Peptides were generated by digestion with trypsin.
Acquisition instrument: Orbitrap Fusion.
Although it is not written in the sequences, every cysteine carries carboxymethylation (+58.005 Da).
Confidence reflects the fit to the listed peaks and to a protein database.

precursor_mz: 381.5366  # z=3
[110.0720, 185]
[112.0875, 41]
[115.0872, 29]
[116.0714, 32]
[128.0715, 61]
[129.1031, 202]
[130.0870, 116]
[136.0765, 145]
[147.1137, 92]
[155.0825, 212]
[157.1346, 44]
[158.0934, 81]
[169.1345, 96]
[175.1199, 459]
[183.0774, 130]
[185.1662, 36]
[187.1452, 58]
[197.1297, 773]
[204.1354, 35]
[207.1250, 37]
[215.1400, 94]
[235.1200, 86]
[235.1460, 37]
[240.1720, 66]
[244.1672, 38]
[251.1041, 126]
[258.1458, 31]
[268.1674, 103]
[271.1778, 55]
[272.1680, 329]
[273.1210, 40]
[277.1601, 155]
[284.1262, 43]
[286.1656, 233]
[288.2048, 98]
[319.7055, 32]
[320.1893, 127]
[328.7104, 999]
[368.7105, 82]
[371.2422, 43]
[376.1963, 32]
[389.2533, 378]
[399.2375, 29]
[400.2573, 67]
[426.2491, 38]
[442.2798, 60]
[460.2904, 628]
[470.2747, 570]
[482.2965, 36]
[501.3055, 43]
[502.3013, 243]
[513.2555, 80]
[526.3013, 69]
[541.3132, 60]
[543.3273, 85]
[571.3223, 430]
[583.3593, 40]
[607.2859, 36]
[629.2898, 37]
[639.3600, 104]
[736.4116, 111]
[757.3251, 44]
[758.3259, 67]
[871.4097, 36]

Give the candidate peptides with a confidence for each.
KDYPHLVDR
Chance of being right: 99%

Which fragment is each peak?
175.1199 (y1) | 502.3013 (y4) | 639.3600 (y5) | 736.4116 (y6) | 368.7105 (y6²⁺) | 158.0934 (y1-NH3) | 273.1210 (y2-NH3) | 110.0720 (Imm-H) | 112.0875 (Imm-R-NH3) | 136.0765 (Imm-Y)

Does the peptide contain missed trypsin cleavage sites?
1 altogether: after K1.

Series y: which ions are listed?
y1, y4, y5 and y6.